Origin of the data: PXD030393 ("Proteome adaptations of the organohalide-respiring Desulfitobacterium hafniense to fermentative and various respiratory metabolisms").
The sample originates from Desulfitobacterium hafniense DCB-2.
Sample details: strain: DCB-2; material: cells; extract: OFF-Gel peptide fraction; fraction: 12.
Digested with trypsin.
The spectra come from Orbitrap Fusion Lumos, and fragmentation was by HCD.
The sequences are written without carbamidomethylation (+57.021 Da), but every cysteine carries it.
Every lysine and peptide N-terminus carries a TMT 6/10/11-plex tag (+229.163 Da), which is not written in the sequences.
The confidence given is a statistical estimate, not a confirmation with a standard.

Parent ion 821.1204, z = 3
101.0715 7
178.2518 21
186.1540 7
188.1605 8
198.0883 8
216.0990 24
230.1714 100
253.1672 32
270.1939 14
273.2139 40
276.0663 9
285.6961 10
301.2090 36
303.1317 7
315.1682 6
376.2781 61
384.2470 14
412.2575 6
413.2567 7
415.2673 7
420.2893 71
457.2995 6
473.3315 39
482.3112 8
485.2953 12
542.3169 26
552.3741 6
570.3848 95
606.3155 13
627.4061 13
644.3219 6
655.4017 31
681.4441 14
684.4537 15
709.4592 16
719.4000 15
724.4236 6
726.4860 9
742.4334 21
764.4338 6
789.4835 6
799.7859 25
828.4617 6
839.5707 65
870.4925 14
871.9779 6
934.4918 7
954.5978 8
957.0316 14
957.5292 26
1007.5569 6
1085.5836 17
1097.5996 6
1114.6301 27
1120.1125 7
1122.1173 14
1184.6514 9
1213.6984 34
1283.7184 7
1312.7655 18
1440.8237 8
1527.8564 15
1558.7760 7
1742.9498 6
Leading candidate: AM(+15.99)TGLSQSQVVCDIRPPK [confident, 99%]
Mods: oxidation on M2
Elemental formula: C99[13C]8H183N27[15N]2O32S2
Theoretical neutral mass: 2460.3234 Da
Error: +6.5 ppm
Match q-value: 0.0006
Protein match: CheC domain protein (Dhaf_2263, B8FST3)
Protein positions: 101-118
Species: Desulfitobacterium hafniense
Observed mass: 2460.339 Da
Assigned peaks:
  376.2781 y1
  473.3315 y2
  570.3848 y3
  285.6961 y3^2
  726.4860 y4
  839.5707 y5
  420.2893 y5^2
  954.5978 y6
  1114.6301 y7
  1213.6984 y8
  1312.7655 y9
  1440.8237 y10
  1527.8564 y11
  764.4338 y11^2
  828.4617 y12^2
  1742.9498 y13
  871.9779 y13^2
  957.0316 y15^2
  1007.5569 y16^2
  301.2090 b1
  606.3155 b4
  719.4000 b5
  934.4918 b7
  552.3741 y3-H2O
  709.4592 y4-NH3
  1097.5996 y7-NH3
  384.2470 b2-CH4SO
  485.2953 b3-CH4SO
  542.3169 b4-CH4SO
  655.4017 b5-CH4SO
  742.4334 b6-CH4SO
  870.4925 b7-CH4SO
  957.5292 b8-CH4SO
  1085.5836 b9-CH4SO
  1184.6514 b10-CH4SO
  1283.7184 b11-CH4SO
  1558.7760 b13-CH4SO
  273.2139 a1
  799.7859 precursor-CH4SO^3
  198.0883 int(SQ-H2O)
  216.0990 int(SQ)
  270.1939 int(IR)
  276.0663 int(CD)
  303.1317 int(SQS)
  315.1682 int(SQV)
  101.0715 imm(Q)
  230.1714 whole tag